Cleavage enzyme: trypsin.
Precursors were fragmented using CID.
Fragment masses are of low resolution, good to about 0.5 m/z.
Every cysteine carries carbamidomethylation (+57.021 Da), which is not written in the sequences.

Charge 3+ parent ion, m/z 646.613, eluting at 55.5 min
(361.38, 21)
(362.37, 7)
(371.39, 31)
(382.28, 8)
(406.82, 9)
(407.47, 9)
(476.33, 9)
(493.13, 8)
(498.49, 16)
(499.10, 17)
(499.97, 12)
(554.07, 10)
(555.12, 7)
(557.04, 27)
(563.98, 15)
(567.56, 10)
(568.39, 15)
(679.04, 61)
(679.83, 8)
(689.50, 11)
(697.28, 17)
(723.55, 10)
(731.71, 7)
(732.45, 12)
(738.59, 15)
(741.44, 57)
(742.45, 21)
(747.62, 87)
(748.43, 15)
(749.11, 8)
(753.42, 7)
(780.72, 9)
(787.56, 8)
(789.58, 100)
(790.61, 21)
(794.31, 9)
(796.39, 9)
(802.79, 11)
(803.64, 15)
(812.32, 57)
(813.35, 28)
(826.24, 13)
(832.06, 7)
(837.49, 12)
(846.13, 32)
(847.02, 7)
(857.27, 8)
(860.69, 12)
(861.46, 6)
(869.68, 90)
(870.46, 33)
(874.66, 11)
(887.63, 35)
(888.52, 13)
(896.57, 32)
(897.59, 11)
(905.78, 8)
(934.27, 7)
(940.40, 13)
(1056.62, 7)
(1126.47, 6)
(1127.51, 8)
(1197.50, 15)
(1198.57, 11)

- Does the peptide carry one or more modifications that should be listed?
  Negative.

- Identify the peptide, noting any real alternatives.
  1) AEDEHDEGGWAHQDLTK, almost certain

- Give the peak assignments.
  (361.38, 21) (y3)
(362.37, 7) (y3 13C)
(371.39, 31) (y6 2+)
(382.28, 8) (?)
(406.82, 9) (y7 2+)
(407.47, 9) (?)
(476.33, 9) (y4)
(493.13, 8) (?)
(498.49, 16) (?)
(499.10, 17) (?)
(499.97, 12) (?)
(554.07, 10) (?)
(555.12, 7) (?)
(557.04, 27) (y10 2+)
(563.98, 15) (b10 2+)
(567.56, 10) (?)
(568.39, 15) (?)
(679.04, 61) (y12 2+)
(679.83, 8) (?)
(689.50, 11) (?)
(697.28, 17) (b6)
(723.55, 10) (?)
(731.71, 7) (b13 2+)
(732.45, 12) (?)
(738.59, 15) (?)
(741.44, 57) (y6)
(742.45, 21) (y6 13C)
(747.62, 87) (y13 2+)
(748.43, 15) (?)
(749.11, 8) (?)
(753.42, 7) (?)
(780.72, 9) (?)
(787.56, 8) (?)
(789.58, 100) (b14 2+)
(790.61, 21) (?)
(794.31, 9) (?)
(796.39, 9) (?)
(802.79, 11) (?)
(803.64, 15) (?)
(812.32, 57) (y14 2+ or y7)
(813.35, 28) (?)
(826.24, 13) (b7)
(832.06, 7) (?)
(837.49, 12) (?)
(846.13, 32) (b15 2+)
(847.02, 7) (?)
(857.27, 8) (?)
(860.69, 12) (?)
(861.46, 6) (?)
(869.68, 90) (y15 2+)
(870.46, 33) (?)
(874.66, 11) (?)
(887.63, 35) (b16-H2O 2+)
(888.52, 13) (?)
(896.57, 32) (b16 2+)
(897.59, 11) (?)
(905.78, 8) (?)
(934.27, 7) (y16 2+)
(940.40, 13) (b9)
(1056.62, 7) (?)
(1126.47, 6) (b10)
(1127.51, 8) (?)
(1197.50, 15) (b11)
(1198.57, 11) (b11 13C)